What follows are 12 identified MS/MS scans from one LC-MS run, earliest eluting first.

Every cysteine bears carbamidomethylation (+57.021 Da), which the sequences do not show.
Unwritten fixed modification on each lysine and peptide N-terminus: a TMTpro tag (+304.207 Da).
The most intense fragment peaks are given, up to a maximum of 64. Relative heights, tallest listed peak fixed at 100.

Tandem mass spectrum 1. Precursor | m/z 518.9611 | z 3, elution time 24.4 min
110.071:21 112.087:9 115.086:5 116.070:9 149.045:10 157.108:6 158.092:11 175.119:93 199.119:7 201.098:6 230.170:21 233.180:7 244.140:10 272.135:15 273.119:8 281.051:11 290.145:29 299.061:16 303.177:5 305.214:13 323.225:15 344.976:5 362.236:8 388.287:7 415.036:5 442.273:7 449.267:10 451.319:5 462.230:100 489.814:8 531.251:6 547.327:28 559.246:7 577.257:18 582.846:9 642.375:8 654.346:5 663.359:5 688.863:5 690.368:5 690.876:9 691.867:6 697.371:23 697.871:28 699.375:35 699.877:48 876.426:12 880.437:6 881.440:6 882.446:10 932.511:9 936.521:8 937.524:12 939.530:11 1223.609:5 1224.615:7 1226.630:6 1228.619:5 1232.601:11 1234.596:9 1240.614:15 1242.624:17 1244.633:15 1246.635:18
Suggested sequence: GSPKDATDR
ID confidence: high
Precursor error: -2.8 ppm
Backbone bonds with an ion: 7 of 8
Protein: Phospholipase A2, membrane associated (PLA2G2A, P14555)
Neutral mass: 1553.861 Da
Fragment ions: 112.087 -> R-NH3 immonium, 157.108 -> y(1)-H2O, 158.092 -> y(1)-NH3, 175.119 -> y(1), 272.135 -> y(2)-H2O, 273.119 -> y(2)-NH3, 290.145 -> y(2), 305.214 -> whole tag, 362.236 -> b(1), 449.267 -> b(2), 462.230 -> y(4), 489.814 -> b(4)^2+, 547.327 -> b(5)^2+, 559.246 -> y(5)-H2O, 577.257 -> y(5), 582.846 -> b(6)^2+

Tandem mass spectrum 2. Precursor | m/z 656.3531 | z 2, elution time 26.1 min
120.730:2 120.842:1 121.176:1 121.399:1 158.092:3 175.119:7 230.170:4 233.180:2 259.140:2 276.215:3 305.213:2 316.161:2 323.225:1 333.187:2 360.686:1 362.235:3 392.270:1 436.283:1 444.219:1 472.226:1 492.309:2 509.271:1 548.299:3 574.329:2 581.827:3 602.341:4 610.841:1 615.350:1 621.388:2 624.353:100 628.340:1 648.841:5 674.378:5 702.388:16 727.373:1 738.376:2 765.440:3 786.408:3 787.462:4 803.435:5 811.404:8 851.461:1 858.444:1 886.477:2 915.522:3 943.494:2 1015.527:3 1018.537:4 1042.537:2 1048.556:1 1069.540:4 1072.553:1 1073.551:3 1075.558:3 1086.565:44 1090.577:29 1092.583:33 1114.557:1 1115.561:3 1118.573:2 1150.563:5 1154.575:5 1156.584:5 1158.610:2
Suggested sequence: GM[Oxidation]TQLQGTR
ID confidence: fairly high
Precursor error: -1.6 ppm
Backbone bonds with an ion: 7 of 8
Protein: Collagen alpha-3(VI) chain (COL6A3, P12111)
Neutral mass: 1310.692 Da
Fragment ions: 158.092 -> y(1)-NH3, 175.119 -> y(1), 259.140 -> y(2)-NH3, 305.213 -> whole tag, 316.161 -> y(3)-NH3, 333.187 -> y(3), 362.235 -> b(1), 444.219 -> y(4)-NH3, 509.271 -> b(2), 574.329 -> y(5), 624.353 -> prec-CH4SO^2+, 674.378 -> b(4)-CH4SO, 702.388 -> y(6), 738.376 -> b(4), 786.408 -> y(7)-NH3, 787.462 -> b(5)-CH4SO, 803.435 -> y(7), 851.461 -> b(5), 886.477 -> y(8)-CH4SO, 915.522 -> b(6)-CH4SO, 1018.537 -> b(7)-H2O

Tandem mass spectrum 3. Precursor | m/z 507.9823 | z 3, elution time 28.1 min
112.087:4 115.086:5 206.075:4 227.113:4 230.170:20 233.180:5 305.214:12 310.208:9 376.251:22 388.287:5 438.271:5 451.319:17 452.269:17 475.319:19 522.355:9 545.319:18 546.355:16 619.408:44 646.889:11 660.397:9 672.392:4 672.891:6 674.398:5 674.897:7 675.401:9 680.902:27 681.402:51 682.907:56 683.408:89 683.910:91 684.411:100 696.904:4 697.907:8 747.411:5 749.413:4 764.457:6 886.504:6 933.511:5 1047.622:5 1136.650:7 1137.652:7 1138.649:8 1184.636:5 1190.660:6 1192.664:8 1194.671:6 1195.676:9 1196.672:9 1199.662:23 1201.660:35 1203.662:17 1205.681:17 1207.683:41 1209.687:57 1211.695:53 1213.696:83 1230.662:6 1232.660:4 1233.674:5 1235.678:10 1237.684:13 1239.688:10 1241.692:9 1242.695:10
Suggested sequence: AVANSRPAK
ID confidence: fairly high
Precursor error: -2.2 ppm
Backbone bonds with an ion: 7 of 8
Protein: Vinculin (VCL, P18206)
Neutral mass: 1520.925 Da
Fragment ions: 112.087 -> R-NH3 immonium, 305.214 -> whole tag, 310.208 -> y(3)^2+, 376.251 -> b(1), 451.319 -> y(1), 452.269 -> b(6)^2+, 475.319 -> b(2), 522.355 -> y(2), 546.355 -> b(3), 619.408 -> y(3), 660.397 -> b(4), 886.504 -> b(6)-NH3, 1047.622 -> y(7)

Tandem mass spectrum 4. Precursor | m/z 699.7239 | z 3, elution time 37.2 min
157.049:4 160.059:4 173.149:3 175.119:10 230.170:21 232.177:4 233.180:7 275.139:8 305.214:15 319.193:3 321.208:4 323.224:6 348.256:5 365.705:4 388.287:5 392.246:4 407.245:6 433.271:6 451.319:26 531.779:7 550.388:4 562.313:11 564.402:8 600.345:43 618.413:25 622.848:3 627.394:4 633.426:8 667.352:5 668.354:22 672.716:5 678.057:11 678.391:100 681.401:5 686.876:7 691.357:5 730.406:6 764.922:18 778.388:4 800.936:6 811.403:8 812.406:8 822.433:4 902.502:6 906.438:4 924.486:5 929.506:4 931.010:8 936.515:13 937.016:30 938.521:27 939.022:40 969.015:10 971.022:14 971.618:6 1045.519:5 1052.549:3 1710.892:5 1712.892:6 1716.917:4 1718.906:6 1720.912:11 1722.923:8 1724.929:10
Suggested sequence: QEESQRPIQM[Oxidation]VK
ID confidence: fairly high
Precursor error: -2.2 ppm
Backbone bonds with an ion: 7 of 11
Protein: EH domain-containing protein 3 (EHD3, Q9NZN3)
Neutral mass: 2096.150 Da
Fragment ions: 305.214 -> whole tag, 433.271 -> b(1), 451.319 -> y(1), 531.779 -> b(6)^2+, 550.388 -> y(2), 562.313 -> b(2), 633.426 -> y(3)-CH4SO, 678.391 -> prec-CH4SO^3+, 691.357 -> b(3), 778.388 -> b(4), 971.618 -> y(6)-CH4SO, 1045.519 -> b(6)-NH3

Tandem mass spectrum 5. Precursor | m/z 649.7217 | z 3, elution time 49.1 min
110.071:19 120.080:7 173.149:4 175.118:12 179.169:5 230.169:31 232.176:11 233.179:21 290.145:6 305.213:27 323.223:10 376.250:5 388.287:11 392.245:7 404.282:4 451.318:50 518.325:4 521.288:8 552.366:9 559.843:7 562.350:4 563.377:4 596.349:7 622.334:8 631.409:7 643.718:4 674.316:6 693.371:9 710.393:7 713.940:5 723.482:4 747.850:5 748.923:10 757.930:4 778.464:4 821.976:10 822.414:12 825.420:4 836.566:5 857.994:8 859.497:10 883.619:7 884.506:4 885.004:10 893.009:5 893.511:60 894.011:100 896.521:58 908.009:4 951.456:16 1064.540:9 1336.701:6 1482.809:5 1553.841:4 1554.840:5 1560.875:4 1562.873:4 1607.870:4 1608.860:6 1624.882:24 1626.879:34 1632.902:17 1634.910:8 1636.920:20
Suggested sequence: SETAEELKK
ID confidence: high
Precursor error: -3.8 ppm
Backbone bonds with an ion: 8 of 8
Protein: Apolipoprotein L1 (APOL1, O14791)
Neutral mass: 1946.143 Da
Fragment ions: 305.213 -> whole tag, 392.245 -> b(1), 451.318 -> y(1), 521.288 -> b(2), 563.377 -> y(4)^2+, 622.334 -> b(3), 643.718 -> prec-H2O^3+, 693.371 -> b(4), 713.940 -> y(7)^2+, 748.923 -> b(8)^2+, 778.464 -> y(8)^2+, 822.414 -> b(5), 883.619 -> y(2), 951.456 -> b(6), 1064.540 -> b(7)

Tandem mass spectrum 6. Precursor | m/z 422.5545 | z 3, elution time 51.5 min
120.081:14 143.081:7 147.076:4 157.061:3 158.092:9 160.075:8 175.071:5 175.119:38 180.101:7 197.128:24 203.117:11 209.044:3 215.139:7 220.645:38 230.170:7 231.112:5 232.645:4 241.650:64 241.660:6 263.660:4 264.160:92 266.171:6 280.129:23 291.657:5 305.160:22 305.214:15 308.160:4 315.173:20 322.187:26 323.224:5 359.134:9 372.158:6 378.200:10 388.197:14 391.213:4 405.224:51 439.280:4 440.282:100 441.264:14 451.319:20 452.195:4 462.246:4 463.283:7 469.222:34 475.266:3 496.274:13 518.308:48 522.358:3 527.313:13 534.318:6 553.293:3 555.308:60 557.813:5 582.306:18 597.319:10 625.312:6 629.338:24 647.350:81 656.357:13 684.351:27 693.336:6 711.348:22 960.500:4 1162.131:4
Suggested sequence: SYEIM[Oxidation]FR
ID confidence: high
Precursor error: -2.3 ppm
Backbone bonds with an ion: 5 of 6
Protein: Basement membrane-specific heparan sulfate proteoglycan core protein (HSPG2, P98160)
Neutral mass: 1264.642 Da
Fragment ions: 120.081 -> F immonium, 158.092 -> y(1)-NH3, 175.119 -> y(1), 291.657 -> y(4)^2+, 305.160 -> y(2)-NH3, 305.214 -> whole tag, 322.187 -> y(2), 405.224 -> y(3)-CH4SO, 452.195 -> y(3)-NH3, 469.222 -> y(3), 518.308 -> y(4)-CH4SO, 527.313 -> a(2), 555.308 -> b(2), 582.306 -> y(4), 647.350 -> y(5)-CH4SO, 656.357 -> a(3), 684.351 -> b(3), 693.336 -> y(5)-H2O, 711.348 -> y(5)

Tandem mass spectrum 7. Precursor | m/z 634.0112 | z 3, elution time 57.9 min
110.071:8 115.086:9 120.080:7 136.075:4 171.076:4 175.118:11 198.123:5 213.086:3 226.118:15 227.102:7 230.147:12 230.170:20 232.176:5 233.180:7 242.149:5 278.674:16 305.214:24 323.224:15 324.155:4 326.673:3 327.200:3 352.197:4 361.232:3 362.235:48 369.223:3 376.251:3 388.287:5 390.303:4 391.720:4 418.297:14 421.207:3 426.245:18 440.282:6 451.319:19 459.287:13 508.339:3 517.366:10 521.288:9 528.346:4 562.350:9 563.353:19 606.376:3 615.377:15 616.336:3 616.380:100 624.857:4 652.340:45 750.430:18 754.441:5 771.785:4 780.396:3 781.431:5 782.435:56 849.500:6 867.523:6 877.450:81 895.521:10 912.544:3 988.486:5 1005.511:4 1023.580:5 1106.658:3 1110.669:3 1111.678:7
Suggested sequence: GPPPELQPQPEGPPR
ID confidence: high
Precursor error: -3.0 ppm
Backbone bonds with an ion: 10 of 14
Protein: Laminin subunit alpha-5 (LAMA5, O15230)
Neutral mass: 1899.012 Da
Fragment ions: 175.118 -> y(1), 198.123 -> internal-QP-CO, 226.118 -> internal-QP, 227.102 -> internal-PE, 242.149 -> internal-LQ, 305.214 -> whole tag, 324.155 -> internal-PPE, 326.673 -> y(6)^2+, 352.197 -> y(3)-NH3, 362.235 -> b(1), 369.223 -> y(3), 421.207 -> internal-PPPE, 426.245 -> y(4), 459.287 -> b(2), 528.346 -> a(3), 652.340 -> y(6), 754.441 -> a(5), 780.396 -> y(7), 782.435 -> b(5), 867.523 -> a(6), 877.450 -> y(8), 895.521 -> b(6), 988.486 -> y(9)-NH3, 1005.511 -> y(9), 1023.580 -> b(7)

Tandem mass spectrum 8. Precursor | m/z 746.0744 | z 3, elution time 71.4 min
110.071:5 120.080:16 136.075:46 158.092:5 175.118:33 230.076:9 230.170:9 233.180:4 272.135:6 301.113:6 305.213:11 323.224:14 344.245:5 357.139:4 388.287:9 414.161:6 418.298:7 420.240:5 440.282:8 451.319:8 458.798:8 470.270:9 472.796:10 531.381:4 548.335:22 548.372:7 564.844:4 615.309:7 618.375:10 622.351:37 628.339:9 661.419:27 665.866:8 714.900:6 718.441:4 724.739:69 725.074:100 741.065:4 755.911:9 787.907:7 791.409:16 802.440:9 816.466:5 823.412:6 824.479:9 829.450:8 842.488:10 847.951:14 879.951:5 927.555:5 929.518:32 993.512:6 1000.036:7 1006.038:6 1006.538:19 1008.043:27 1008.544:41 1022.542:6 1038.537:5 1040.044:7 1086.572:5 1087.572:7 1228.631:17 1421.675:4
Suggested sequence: IIRQEPSDSPM[Oxidation]FIINR
ID confidence: high
Precursor error: +0.3 ppm
Backbone bonds with an ion: 9 of 15
Protein: Desmoglein-1 (DSG1, Q02413)
Neutral mass: 2235.201 Da
Fragment ions: 120.080 -> F immonium, 158.092 -> y(1)-NH3, 175.118 -> y(1), 272.135 -> y(2)-NH3, 305.213 -> whole tag, 344.245 -> b(3)^2+, 418.298 -> b(1), 472.796 -> b(5)^2+, 531.381 -> b(2), 622.351 -> b(8)^2+, 665.866 -> b(9)^2+, 724.739 -> prec-CH4SO^3+, 725.074 -> prec-CH4SO^3+ isotope, 787.907 -> b(11)^2+, 842.488 -> y(7)-CH4SO, 927.555 -> b(5)-NH3, 929.518 -> y(8)-CH4SO, 993.512 -> y(8), 1022.542 -> b(15)-H2O^2+, 1228.631 -> y(11)-CH4SO, 1421.675 -> y(12)

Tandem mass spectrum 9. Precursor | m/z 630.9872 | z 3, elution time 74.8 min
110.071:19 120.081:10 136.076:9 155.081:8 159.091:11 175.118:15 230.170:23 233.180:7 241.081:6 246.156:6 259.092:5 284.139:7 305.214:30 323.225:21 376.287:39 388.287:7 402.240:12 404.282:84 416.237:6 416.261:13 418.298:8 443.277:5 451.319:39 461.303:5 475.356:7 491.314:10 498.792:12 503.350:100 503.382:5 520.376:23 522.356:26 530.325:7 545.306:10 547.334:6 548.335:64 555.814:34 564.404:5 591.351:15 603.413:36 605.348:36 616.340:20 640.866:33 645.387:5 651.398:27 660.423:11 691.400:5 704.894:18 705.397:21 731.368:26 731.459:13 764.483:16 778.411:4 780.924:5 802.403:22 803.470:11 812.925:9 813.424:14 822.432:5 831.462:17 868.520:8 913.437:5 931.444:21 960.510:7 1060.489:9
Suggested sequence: VSGPWEEADAEAVAR
ID confidence: high
Precursor error: -2.4 ppm
Backbone bonds with an ion: 13 of 14
Protein: Latent-transforming growth factor beta-binding protein 4 (LTBP4, Q8N2S1)
Neutral mass: 1889.940 Da
Fragment ions: 159.091 -> W immonium, 175.118 -> y(1), 246.156 -> y(2), 305.214 -> whole tag, 376.287 -> a(1), 404.282 -> b(1), 416.261 -> y(4), 491.314 -> b(2), 530.325 -> b(3)-H2O, 545.306 -> y(5), 548.335 -> b(3), 616.340 -> y(6), 645.387 -> b(4), 731.368 -> y(7), 802.403 -> y(8), 803.470 -> a(5), 831.462 -> b(5), 913.437 -> y(9)-H2O, 931.444 -> y(9), 960.510 -> b(6), 1060.489 -> y(10)

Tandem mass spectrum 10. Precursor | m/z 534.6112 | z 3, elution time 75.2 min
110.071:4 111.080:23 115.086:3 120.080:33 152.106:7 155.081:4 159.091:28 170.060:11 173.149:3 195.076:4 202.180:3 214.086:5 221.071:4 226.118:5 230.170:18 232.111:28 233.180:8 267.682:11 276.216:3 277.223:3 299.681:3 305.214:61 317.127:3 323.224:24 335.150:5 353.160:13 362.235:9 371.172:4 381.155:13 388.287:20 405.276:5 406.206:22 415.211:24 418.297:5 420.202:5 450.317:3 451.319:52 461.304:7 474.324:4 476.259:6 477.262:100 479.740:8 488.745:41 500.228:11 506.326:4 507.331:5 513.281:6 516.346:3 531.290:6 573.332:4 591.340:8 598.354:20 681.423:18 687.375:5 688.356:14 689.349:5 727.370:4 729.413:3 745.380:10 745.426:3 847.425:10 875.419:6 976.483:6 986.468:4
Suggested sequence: YM[Oxidation]YPEM[Oxidation]K
ID confidence: fairly high
Precursor error: -0.5 ppm
Backbone bonds with an ion: 3 of 6
Protein: DENN domain-containing protein 11 (DENND11, A4D1U4)
Neutral mass: 1600.812 Da
Fragment ions: 267.682 -> y(2)-CH4SO^2+, 299.681 -> y(2)^2+, 305.214 -> whole tag, 451.319 -> y(1), 513.281 -> prec-CH4SO^3+, 598.354 -> y(2), 875.419 -> b(4), 986.468 -> b(5)-H2O

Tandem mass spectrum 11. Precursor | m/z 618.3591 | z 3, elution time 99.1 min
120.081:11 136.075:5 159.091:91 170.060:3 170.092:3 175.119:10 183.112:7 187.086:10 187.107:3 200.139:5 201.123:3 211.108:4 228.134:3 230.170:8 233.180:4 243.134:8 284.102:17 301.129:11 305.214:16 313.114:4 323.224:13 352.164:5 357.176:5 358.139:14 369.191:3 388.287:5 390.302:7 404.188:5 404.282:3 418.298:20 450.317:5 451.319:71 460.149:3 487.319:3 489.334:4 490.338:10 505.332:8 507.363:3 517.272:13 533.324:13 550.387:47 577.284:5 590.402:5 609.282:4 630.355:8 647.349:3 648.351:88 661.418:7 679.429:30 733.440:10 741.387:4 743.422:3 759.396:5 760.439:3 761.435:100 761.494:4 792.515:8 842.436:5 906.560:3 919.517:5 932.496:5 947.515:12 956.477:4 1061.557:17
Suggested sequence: IDDIWNLEVK
ID confidence: high
Precursor error: -2.0 ppm
Backbone bonds with an ion: 9 of 9
Protein: Apolipoprotein B-100 (APOB, P04114)
Neutral mass: 1852.055 Da
Fragment ions: 159.091 -> W immonium, 200.139 -> internal-NL-CO, 228.134 -> internal-NL, 243.134 -> internal-LE, 301.129 -> internal-WN, 305.214 -> whole tag, 357.176 -> internal-NLE, 390.302 -> a(1), 418.298 -> b(1), 451.319 -> y(1), 505.332 -> a(2), 533.324 -> b(2), 550.387 -> y(2), 648.351 -> b(3), 661.418 -> y(3)-H2O, 679.429 -> y(3), 733.440 -> a(4), 743.422 -> b(4)-H2O, 761.435 -> b(4), 792.515 -> y(4), 906.560 -> y(5), 919.517 -> a(5), 947.515 -> b(5), 1061.557 -> b(6)

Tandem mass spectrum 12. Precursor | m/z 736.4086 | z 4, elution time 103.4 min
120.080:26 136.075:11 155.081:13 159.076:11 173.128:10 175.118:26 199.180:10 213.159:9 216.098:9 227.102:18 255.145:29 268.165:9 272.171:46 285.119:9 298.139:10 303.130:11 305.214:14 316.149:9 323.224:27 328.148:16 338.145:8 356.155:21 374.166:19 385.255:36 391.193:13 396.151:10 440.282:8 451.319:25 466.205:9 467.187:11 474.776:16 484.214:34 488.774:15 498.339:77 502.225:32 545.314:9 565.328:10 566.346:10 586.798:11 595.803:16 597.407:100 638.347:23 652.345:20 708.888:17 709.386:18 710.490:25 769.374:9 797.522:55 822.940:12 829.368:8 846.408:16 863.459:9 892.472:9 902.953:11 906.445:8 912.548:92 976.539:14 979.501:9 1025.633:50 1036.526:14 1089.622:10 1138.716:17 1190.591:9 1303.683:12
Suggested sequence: TGGSAQPETPYSGPGLLIDSLVLLPR
ID confidence: fairly high
Precursor error: -1.1 ppm
Backbone bonds with an ion: 10 of 25
Protein: Laminin subunit beta-2 (LAMB2, P55268)
Neutral mass: 2941.605 Da
Fragment ions: 136.075 -> Y immonium, 155.081 -> internal-GP, 159.076 -> internal-SA, 175.118 -> y(1), 213.159 -> internal-LV, 216.098 -> internal-GSA, 227.102 -> internal-PE, 255.145 -> y(2)-NH3, 268.165 -> internal-PGL, 272.171 -> y(2), 298.139 -> internal-IDS-H2O, 305.214 -> whole tag, 316.149 -> internal-IDS, 328.148 -> internal-PET, 385.255 -> y(3), 498.339 -> y(4), 502.225 -> internal-PYSGP, 597.407 -> y(5), 710.490 -> y(6), 797.522 -> y(7), 912.548 -> y(8), 1025.633 -> y(9), 1138.716 -> y(10)

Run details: This one is from Homo sapiens. The proteins were cleaved with trypsin. Precursors were fragmented using HCD; instrument: Orbitrap Exploris 480.